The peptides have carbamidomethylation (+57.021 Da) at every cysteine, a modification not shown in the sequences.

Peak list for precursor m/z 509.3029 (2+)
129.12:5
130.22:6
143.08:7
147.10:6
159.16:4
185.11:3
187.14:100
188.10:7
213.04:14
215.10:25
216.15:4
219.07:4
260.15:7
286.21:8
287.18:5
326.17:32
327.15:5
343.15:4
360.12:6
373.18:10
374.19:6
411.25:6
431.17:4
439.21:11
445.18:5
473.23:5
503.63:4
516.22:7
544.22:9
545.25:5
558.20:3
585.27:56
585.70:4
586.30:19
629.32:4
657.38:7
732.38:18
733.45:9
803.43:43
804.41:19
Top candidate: TIAFPDLLK
Probability correct: 0.50
Next best: TLAFPDLLK [0.50]
The I/L forms fit the peaks equally well.
Ion assignments for the leading candidate: 187.14 [a2], 585.27 [y5], 803.43 [y7], 215.10 [b2], 804.41 [y7 13C], 732.38 [y6], 373.18 [y3], 733.45 [y6 13C], 286.21 [b3], 260.15 [y2], 147.10 [y1], 129.12 [y1-H2O]

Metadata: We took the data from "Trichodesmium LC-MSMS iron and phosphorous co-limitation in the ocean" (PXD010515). The sample was prepared from Trichodesmium erythraeum IMS101. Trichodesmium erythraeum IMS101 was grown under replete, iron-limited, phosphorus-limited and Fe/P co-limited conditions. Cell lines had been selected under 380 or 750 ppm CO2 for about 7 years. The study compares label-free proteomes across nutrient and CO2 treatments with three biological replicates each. Conditions of this sample: strain: IMS101. Digested with trypsin. The measurements were made on Orbitrap Fusion. MS2 resolution: low (0.5 m/z tolerance).